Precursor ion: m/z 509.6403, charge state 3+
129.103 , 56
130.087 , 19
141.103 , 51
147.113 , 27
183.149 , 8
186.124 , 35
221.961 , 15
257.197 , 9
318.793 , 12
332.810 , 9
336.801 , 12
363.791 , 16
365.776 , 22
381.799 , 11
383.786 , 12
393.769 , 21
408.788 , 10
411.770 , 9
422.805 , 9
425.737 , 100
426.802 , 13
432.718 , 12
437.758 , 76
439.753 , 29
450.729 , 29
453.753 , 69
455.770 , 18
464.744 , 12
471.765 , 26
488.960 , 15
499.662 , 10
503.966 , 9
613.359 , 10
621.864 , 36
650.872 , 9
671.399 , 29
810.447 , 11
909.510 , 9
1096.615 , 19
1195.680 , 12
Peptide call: K(cam)VNTLIRPDGTKK
Certainty: 0.35
Runners-up: (cam)-KVNTLIRPDGTKK (0.05)
The fragments leave the site open.
Precursor neutral mass: 1525.899 Da
Ion assignments (top candidate): y1 = 147.11, y11++ = 621.86, y12++ = 671.40, b5 = 613.36, y1-H2O = 129.10, y1-NH3 = 130.09, a2 = 257.20, precursor-NH3+++ = 503.97

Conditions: The material is from Arabidopsis thaliana. Recorded for this sample: strain: Col-0; extract: anti-FLAG immunoprecipitation of pupylated proteins. Cleavage enzyme: trypsin. Mass spectrometer: Orbitrap Fusion Lumos. Fragmentation method: HCD.